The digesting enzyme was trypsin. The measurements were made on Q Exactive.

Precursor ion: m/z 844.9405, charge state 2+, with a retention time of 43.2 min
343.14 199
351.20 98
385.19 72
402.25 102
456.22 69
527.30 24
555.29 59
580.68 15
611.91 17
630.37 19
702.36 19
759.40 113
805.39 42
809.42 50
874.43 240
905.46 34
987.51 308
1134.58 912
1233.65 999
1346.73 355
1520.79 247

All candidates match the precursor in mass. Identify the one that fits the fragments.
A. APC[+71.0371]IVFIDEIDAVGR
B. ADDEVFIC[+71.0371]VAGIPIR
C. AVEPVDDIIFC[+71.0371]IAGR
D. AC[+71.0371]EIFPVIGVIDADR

A: APC[+71.0371]IVFIDEIDAVGR. The b and y ion matches total 13 for A, 1 for B, 1 for C and 1 for D.

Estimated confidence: 90%
Explained peaks: 343.14 (b3), 385.19 (PC[+71.0371]I internal), 402.25 (y4), 456.22 (b4), 527.30 (a5), 555.29 (b5), 702.36 (b6), 759.40 (y7), 809.42 (y14++), 874.43 (y8), 987.51 (y9), 1134.58 (y10), 1233.65 (y11), 1346.73 (y12), 1520.79 (y13)